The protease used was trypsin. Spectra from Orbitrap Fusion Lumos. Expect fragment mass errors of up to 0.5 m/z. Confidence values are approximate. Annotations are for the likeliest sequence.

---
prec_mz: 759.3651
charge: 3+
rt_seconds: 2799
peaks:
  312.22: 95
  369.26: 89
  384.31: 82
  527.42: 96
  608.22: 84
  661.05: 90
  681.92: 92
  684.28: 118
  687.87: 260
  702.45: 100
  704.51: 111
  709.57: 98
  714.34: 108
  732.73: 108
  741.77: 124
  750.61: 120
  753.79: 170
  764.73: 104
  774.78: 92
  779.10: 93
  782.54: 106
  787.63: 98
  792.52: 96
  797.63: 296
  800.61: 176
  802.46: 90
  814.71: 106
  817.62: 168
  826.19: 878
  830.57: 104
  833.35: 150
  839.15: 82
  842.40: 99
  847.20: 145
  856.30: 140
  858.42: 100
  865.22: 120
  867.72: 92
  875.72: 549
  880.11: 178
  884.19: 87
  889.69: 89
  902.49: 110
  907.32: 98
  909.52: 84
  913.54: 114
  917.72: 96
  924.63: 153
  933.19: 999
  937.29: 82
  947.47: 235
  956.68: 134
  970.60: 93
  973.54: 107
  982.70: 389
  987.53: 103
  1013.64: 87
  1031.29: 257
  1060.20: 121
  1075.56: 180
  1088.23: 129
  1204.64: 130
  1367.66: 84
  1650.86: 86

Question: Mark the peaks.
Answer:
702.45  y6
833.35  y7 +M
947.47  y8 +N
1075.56  y9 +K
1204.64  y10 +E
1367.66  y11 +Y
797.63  y13^2+ +PE
1650.86  y14 +G
826.19  y14^2+
875.72  y15^2+ +V
933.19  y16^2+ +D
982.70  y17^2+ +V
1031.29  y18^2+ +P
687.87  y18^3+
1088.23  y20^2+ +GG
527.42  b6
608.22  b7-H2O
779.10  b15-H2O^2+
684.28  y11^2+ or y6-H2O
909.52  b10 or b17^2+
973.54  b18^2+ or y17-H2O^2+

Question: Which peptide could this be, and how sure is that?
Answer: {"TGGPVDVGPEYEKNMNEQIAK": 0.99}

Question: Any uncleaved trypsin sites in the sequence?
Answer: 1 altogether: after K13.

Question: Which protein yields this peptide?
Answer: ATP synthase-coupling factor 6, mitochondrial (ATP5PF, A0A6J0T9P9), residues 59 to 79.

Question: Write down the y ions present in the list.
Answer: y6, y7, y8, y9, y10, y11, y13, y14, y15, y16, y17, y18 and y20.

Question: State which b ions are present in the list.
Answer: b6.